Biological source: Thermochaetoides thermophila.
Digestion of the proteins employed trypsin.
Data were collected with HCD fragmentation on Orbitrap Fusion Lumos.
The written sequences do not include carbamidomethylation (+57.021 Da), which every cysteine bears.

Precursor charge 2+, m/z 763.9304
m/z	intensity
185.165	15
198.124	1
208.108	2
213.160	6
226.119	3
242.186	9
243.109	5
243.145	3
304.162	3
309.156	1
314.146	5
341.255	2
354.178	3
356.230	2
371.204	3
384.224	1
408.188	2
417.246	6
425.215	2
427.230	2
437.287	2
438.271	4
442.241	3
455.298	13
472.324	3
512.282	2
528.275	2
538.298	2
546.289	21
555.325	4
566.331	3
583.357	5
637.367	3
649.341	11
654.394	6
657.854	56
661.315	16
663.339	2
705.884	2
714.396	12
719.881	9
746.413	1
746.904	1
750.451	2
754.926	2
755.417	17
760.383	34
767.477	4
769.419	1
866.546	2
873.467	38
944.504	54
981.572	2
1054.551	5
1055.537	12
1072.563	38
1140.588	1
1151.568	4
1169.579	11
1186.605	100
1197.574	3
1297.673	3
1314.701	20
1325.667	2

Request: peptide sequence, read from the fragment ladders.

Precursor m/z 763.9304 at 2+ works out to 1525.846 Da neutral mass.

From the C-terminus, the y series, with water plus one proton (19.018) as its origin:
y2 304.162: +285.144 = tentatively E + R, or V + W, order unknown
y3 417.246: +113.084 = L/I
y4 546.289: +129.043 = E
y5 661.315: +115.026 = D
y6 760.383: +99.068 = V
y7 873.467: +113.084 = L/I
y8 944.504: +71.037 = A
y9 1072.563: +128.059 = Q
y10 1186.605: +114.042 = N
y11 1314.701: +128.096 = K
Remaining mass between the last y ion and MH+: 212.15 = tentatively L/I + V, order unknown

The b ladder begins at 1.007 (a proton) and is read from the N-terminus:
b2 213.160: +212.153 = tentatively L/I + V, order unknown
b3 341.255: +128.095 = K
b4 455.298: +114.043 = N
b5 583.357: +128.059 = Q
b6 654.394: +71.037 = A
b7 767.477: +113.083 = L/I
b8 866.546: +99.069 = V
b9 981.572: +115.026 = D

Together the steps give <212.153>KNQALVDEL<285.144>, with each open stretch written as its mass. I and L are not distinguished.

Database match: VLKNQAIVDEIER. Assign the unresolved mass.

212.153: VL, 212.152 by calculation
285.144: ER, 285.144 by calculation
Peptide mass: 1525.846 Da (calculated).

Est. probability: 99%
Explained peaks:
a2 185.165
b2 213.160
int(LK) 242.186
int(NQ) 243.109
int(KN) 243.145
y2 304.162
int(NQA) 314.146
b3 341.255
int(LKN) 356.230
int(KNQ) 371.204
y3 417.246
int(NQAI) 427.230
b4-18 437.287
b4-17 438.271
int(KNQA) 442.241
b4 455.298
y4-18 528.275
y4 546.289
b5-17 566.331
b5 583.357
b6-17 637.367
y11-17(2+) 649.341
b6 654.394
y11(2+) 657.854
y5 661.315
y12-17(2+) 705.884
y12(2+) 714.396
b7-17 750.451
precursor-18(2+) 754.926
precursor-17(2+) 755.417
y6 760.383
b7 767.477
b8 866.546
y7 873.467
y8 944.504
b9 981.572
y9-18 1054.551
y9-17 1055.537
y9 1072.563
y10-17 1169.579
y10 1186.605
y11-17 1297.673
y11 1314.701